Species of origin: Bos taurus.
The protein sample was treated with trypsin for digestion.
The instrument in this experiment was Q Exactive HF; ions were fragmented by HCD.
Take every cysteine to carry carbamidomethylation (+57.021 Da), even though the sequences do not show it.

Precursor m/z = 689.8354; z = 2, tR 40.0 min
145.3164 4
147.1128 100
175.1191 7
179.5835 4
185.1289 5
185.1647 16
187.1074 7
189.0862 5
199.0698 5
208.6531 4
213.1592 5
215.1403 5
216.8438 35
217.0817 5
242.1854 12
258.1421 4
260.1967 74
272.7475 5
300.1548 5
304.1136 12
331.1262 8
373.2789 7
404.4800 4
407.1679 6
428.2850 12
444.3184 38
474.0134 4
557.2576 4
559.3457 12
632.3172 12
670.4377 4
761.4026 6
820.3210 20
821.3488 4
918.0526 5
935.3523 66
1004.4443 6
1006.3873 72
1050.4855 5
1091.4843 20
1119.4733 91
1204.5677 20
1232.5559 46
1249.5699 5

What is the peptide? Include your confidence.
DTNMRSDDALLK [99%]

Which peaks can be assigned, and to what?
147.1128 is y_1 | 185.1289 is AL internal | 189.0862 is a_2 | 199.0698 is b_2-H2O | 217.0817 is b_2 | 242.1854 is y_2-H2O | 260.1967 is y_2 | 300.1548 is DAL internal | 331.1262 is b_3 | 373.2789 is y_3 | 444.3184 is y_4 | 559.3457 is y_5 | 632.3172 is y_11^2 | 761.4026 is y_7 | 820.3210 is b_7 | 935.3523 is b_8 | 1006.3873 is b_9 | 1091.4843 is a_10 | 1119.4733 is b_10 | 1204.5677 is a_11 | 1232.5559 is b_11

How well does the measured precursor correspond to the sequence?
Compared with the calculated m/z (689.8352), the error amounts to +0.3 ppm.

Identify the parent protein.
Somatotropin (GH1, P01246), residues 172 to 183; number of other genes with the same peptide: 8.

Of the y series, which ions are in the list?
y1, y2, y3, y4, y5, y7 and y11.